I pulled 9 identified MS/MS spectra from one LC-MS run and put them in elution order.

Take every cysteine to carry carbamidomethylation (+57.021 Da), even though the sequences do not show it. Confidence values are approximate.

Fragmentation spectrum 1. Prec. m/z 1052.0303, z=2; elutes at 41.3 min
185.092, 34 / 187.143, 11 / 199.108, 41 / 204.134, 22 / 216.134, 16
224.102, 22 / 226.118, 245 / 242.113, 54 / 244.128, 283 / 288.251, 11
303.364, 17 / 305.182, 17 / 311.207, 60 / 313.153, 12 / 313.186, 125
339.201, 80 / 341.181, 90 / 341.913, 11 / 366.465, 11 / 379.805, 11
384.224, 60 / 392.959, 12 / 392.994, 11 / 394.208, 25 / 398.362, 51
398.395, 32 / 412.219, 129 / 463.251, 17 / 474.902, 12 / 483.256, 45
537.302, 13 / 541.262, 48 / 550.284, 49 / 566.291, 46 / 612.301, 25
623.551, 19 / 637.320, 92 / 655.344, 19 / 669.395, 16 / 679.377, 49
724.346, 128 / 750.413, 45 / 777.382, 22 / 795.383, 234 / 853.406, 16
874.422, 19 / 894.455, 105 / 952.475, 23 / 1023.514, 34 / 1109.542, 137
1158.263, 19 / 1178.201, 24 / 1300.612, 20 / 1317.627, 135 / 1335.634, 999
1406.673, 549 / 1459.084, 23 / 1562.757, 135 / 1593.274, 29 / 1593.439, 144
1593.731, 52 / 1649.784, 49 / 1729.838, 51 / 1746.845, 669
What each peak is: [(204.134, "y2"), (305.182, "y3"), (463.251, "y5"), (550.284, "y6"), (637.320, "y7"), (724.346, "y8"), (795.383, "y9"), (894.455, "y10"), (1109.542, "y12"), (1335.634, "y14"), (1406.673, "y15"), (1562.757, "y17"), (1649.784, "y18"), (1746.845, "y19"), (244.128, "b3"), (777.382, "y9-18"), (1317.627, "y14-18"), (1729.838, "y19-17"), (226.118, "b3-18"), (339.201, "b4-18"), (679.377, "b8-18"), (750.413, "b9-18"), (216.134, "a3"), (185.092, "int. PS"), (224.102, "int. PSG-18"), (242.113, "int. PSG"), (341.181, "int. PSGV"), (412.219, "int. PSGVA"), (541.262, "int. PESQV"), (612.301, "int. PESQVA")]
What it could be:
1) AATLPSGVAPESQVASSSSATGK | almost certain, 99%

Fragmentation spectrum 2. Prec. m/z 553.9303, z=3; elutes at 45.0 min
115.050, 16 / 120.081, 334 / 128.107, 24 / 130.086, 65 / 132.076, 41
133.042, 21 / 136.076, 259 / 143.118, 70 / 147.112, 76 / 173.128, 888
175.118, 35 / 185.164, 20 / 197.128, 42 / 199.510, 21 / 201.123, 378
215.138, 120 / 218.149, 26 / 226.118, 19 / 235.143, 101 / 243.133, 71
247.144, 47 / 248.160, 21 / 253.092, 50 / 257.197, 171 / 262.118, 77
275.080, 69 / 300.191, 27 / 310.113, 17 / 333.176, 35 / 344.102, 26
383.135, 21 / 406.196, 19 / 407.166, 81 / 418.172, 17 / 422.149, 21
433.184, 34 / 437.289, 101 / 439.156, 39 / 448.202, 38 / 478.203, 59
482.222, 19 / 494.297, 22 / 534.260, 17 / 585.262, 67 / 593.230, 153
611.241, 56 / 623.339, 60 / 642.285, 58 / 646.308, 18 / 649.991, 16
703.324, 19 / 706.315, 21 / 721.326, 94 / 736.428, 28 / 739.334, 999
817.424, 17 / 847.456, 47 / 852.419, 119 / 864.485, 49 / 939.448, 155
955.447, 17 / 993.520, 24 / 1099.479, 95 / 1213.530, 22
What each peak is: [(147.112, "y1"), (333.176, "y3"), (448.202, "y4"), (585.262, "y5"), (642.285, "y6"), (739.334, "y7"), (852.419, "y8"), (939.448, "y9"), (1099.479, "y10"), (1213.530, "y11"), (201.123, "b2"), (300.191, "b3"), (721.326, "b6"), (130.086, "y1-17"), (703.324, "b6-18"), (173.128, "a2"), (247.144, "int. VF"), (253.092, "int. HD"), (262.118, "int. FN"), (275.080, "int. NC"), (310.113, "int. GHD"), (407.166, "int. PGHD"), (422.149, "int. FNC"), (439.156, "int. HDAD"), (478.203, "int. PGHDA"), (593.230, "int. PGHDAD"), (120.081, "imm F"), (133.042, "imm C(cam)")]
What it could be:
1) SLVFNCSLPGHDADK | almost certain, 99%
Apparently also in the isolation window: LEQIEYLAK, charge 2, m/z 553.81; its peaks: y2 218.149, b2 243.133, y4 494.297, y5 623.339, y7 864.485, y8 993.520

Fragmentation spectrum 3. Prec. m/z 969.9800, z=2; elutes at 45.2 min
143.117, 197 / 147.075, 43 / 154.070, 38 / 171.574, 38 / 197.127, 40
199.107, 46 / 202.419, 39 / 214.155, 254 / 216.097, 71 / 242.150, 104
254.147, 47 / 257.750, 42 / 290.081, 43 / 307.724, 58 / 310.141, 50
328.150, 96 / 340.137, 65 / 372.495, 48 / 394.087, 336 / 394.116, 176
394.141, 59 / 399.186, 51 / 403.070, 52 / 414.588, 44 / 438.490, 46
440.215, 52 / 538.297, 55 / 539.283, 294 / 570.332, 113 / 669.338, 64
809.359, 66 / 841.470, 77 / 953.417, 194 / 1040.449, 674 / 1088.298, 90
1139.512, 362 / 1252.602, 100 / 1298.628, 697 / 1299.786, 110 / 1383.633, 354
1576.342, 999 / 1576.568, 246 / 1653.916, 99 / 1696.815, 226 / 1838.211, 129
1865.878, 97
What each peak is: [(809.359, "y9"), (953.417, "y11"), (1040.449, "y12"), (1139.512, "y13"), (1252.602, "y14"), (1383.633, "y15"), (242.150, "b2"), (440.215, "b4-17"), (538.297, "b5-18"), (539.283, "b5-17"), (669.338, "b6-18"), (214.155, "a2"), (216.097, "int. GGT")]
What it could be:
1) QLTNVMLVSGSGSSSGGTEK | highly likely, 90%

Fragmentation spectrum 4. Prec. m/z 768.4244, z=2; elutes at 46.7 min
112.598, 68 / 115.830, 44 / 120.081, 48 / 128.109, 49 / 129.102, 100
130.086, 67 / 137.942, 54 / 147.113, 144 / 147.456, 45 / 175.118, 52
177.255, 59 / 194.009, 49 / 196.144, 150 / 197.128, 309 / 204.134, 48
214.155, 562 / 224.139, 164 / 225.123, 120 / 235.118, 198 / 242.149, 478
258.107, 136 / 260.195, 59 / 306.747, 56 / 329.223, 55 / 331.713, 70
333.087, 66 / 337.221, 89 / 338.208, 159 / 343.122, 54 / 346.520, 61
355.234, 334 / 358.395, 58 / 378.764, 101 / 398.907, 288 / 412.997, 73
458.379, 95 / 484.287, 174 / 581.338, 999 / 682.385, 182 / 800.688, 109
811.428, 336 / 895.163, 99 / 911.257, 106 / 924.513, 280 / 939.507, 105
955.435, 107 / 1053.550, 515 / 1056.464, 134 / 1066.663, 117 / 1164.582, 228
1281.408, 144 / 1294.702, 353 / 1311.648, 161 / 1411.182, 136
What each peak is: [(147.113, "y1"), (260.195, "y2"), (484.287, "y4"), (581.338, "y5"), (682.385, "y6"), (811.428, "y7"), (924.513, "y8"), (1053.550, "y9"), (1294.702, "y11"), (242.149, "b2"), (355.234, "b3"), (129.102, "y1-18"), (130.086, "y1-17"), (1164.582, "y10-17"), (224.139, "b2-18"), (225.123, "b2-17"), (337.221, "b3-18"), (338.208, "b3-17"), (214.155, "a2"), (235.118, "int. PH"), (258.107, "int. QE")]
What it could be:
1) QLLQEIETPHSLK | almost certain, 99%

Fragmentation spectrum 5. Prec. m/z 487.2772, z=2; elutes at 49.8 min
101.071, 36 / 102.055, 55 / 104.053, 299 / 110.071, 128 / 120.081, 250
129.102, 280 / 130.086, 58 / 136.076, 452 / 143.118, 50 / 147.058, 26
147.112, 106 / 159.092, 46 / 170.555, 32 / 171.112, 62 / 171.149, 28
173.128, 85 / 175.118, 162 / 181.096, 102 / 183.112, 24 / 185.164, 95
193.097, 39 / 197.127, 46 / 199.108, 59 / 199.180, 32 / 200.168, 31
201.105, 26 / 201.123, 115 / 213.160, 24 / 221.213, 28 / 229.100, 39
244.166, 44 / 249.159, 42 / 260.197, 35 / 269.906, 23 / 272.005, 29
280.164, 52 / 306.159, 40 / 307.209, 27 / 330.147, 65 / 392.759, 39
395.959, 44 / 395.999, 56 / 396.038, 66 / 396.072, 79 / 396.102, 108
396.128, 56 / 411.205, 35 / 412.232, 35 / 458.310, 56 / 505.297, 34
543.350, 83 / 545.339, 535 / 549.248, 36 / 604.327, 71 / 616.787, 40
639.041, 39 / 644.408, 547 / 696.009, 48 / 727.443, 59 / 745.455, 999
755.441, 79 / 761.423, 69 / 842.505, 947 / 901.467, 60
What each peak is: [(175.118, "y1"), (458.310, "y4"), (545.339, "y5"), (644.408, "y6"), (745.455, "y7"), (842.505, "y8"), (229.100, "b2"), (330.147, "b3"), (727.443, "y7-18"), (411.205, "b4-18"), (201.105, "a2"), (143.118, "int. GI-28"), (171.112, "int. GI"), (173.128, "int. TV-28"), (181.096, "int. PT-18"), (183.112, "int. TV-18"), (199.108, "int. PT"), (201.123, "int. TV"), (104.053, "imm M")]
What it could be:
1) MPTVSGILR | almost certain, 99%

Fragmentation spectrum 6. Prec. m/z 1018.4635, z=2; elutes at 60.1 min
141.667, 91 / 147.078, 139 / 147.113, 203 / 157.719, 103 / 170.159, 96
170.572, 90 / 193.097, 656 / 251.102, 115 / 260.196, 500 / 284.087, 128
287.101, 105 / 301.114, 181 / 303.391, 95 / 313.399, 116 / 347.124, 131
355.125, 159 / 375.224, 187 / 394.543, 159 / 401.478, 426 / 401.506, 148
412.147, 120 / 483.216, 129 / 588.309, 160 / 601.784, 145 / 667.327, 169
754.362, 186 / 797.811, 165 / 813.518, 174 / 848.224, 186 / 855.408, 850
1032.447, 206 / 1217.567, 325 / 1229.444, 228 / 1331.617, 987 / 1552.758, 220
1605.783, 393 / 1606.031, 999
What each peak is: [(147.113, "y1"), (260.196, "y2"), (375.224, "y3"), (667.327, "y5"), (754.362, "y6"), (855.408, "y7"), (1217.567, "y10"), (1331.617, "y11"), (193.097, "a2"), (251.102, "int. SY"), (301.114, "int. QGD")]
What it could be:
1) GYQGDALNSFQTSYEDLK | highly likely, 90%

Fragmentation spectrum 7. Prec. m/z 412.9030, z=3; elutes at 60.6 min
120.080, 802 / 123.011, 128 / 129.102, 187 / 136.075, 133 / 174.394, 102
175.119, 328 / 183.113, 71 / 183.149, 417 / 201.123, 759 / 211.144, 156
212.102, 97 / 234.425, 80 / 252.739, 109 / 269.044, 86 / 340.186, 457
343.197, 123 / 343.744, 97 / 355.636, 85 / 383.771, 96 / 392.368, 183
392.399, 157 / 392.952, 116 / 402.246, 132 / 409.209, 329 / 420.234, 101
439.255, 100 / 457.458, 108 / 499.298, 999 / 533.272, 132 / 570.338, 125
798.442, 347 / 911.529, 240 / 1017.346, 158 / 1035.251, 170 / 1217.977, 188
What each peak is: [(175.119, "y1"), (402.246, "y3"), (499.298, "y4"), (570.338, "y5"), (798.442, "y7"), (911.529, "y8"), (439.255, "b4"), (201.123, "a2"), (340.186, "int. PLE")]
What it could be:
1) DLPLEVAPNLR | almost certain, 99%

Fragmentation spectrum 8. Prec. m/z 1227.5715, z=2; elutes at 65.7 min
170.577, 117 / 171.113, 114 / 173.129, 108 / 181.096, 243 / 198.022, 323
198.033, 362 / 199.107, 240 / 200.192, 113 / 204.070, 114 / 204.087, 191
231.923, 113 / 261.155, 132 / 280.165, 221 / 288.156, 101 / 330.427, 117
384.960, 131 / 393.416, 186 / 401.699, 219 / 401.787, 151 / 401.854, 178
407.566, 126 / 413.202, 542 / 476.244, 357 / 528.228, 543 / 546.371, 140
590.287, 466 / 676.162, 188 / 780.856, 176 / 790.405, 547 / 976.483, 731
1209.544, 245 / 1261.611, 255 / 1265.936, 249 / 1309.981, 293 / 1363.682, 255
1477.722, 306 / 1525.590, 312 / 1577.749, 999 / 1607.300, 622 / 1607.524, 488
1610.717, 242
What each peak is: [(261.155, "y2"), (476.244, "y4"), (590.287, "y5"), (790.405, "y7"), (976.483, "y8"), (1261.611, "y11"), (1577.749, "y14"), (413.202, "int. PTVD"), (528.228, "int. PTVDD")]
What it could be:
1) SYPTVDDVTNTGDIWSLNSQNK | highly likely, 90%

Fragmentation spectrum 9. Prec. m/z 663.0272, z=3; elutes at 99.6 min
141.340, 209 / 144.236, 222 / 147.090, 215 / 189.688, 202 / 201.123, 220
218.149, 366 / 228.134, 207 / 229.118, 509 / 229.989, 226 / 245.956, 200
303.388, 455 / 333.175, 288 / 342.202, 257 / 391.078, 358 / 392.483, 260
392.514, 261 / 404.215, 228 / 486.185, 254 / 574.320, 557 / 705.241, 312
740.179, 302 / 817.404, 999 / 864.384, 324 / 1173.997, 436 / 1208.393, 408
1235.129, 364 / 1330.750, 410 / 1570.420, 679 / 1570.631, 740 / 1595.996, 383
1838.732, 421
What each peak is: [(218.149, "y2"), (333.175, "y3"), (404.215, "y4"), (574.320, "y6"), (817.404, "y8"), (229.118, "b2"), (342.202, "b3"), (201.123, "a2")]
What it could be:
1) VEIINLFELVNEAVADAK | highly likely, 90%

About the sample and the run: Origin (species): Schistosoma mansoni. Digestion: trypsin. The experiment used Q Exactive HF as its mass spectrometer.